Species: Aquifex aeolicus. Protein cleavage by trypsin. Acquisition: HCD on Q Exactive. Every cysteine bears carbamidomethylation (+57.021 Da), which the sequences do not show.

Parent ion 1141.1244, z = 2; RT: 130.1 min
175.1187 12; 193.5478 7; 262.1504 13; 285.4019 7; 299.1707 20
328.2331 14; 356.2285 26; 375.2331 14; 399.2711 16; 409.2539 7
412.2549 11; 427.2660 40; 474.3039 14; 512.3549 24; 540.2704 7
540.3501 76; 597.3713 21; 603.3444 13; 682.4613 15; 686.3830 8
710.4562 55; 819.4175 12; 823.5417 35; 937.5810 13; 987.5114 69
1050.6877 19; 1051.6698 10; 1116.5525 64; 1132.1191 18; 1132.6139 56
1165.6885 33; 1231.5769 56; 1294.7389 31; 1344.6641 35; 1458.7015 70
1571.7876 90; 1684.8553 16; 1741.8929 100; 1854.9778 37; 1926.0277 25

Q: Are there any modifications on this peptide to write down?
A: None to report.

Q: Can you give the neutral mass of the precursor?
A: 2280.234 Da; that is (m/z − 1.00728) times 2.

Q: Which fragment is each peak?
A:
175.1187	y1
262.1504	y2
299.1707	GGIA internal
328.2331	a4
356.2285	b4
375.2331	y3
399.2711	a5
409.2539	b5-18
427.2660	b5
474.3039	y4
512.3549	a6
540.3501	b6
597.3713	b7
603.3444	y5
682.4613	a8
710.4562	b8
819.4175	y7
823.5417	b9
937.5810	b10
987.5114	y9
1116.5525	y10
1132.1191	p-18^2
1132.6139	p-17^2
1165.6885	b12
1231.5769	y11
1294.7389	b13
1344.6641	y12
1458.7015	y13
1571.7876	y14
1741.8929	y16
1854.9778	y17
1926.0277	y18

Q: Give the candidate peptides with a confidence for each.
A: KGGIAIGILNLDEPASEEVLSR, 99%